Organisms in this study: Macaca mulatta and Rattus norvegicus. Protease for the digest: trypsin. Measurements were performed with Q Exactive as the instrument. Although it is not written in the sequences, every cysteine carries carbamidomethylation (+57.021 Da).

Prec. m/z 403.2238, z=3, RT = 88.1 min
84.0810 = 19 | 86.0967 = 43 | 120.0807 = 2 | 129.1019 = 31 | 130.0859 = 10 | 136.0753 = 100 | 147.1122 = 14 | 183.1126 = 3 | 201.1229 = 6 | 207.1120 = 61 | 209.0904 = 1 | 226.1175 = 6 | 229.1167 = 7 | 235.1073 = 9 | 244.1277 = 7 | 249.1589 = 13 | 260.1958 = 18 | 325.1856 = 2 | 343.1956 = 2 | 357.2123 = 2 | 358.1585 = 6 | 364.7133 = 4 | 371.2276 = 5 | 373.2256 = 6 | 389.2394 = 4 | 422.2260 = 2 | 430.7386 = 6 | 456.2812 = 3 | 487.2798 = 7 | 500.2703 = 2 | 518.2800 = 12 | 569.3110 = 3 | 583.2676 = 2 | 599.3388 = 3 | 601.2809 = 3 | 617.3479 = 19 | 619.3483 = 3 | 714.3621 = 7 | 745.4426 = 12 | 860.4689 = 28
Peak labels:
* 147.1122 = y1 +K
* 260.1958 = y2 +L
* 389.2394 = y3 +E
* 518.2800 = y4 +E
* 617.3479 = y5 +V
* 745.4426 = y6 +K
* 373.2256 = y6++
* 860.4689 = y7 +D
* 430.7386 = y7++
* 487.2798 = y8++ +I
* 235.1073 = b2 +AY
* 129.1019 = y1-H2O
* 130.0859 = y1-NH3
* 371.2276 = y3-H2O
* 500.2703 = y4-H2O
* 599.3388 = y5-H2O
* 364.7133 = y6-NH3++
* 422.2260 = y7-NH3++
* 207.1120 = a2
* 201.1229 = internal-ID-CO
* 229.1167 = internal-ID
* 244.1277 = internal-DK
* 343.1956 = internal-DKV
* 357.2123 = internal-IDK
* 358.1585 = internal-VEE
* 456.2812 = internal-IDKV
* 84.0810 = imm K-NH3
* 86.0967 = imm L/I
* 136.0753 = imm Y
ID: AYIDKVEELK (0.99)
Modifications: none; Molecular formula: C55H90N12O18; Monoisotopic mass: 1206.6496 Da; Precursor mass error: -0.0 ppm; Explained intensity: 91%; From protein: Acyl-CoA-binding protein (DBI, A0A1D5QGH2); Location: 133-142; Measured neutral mass: 1206.650 Da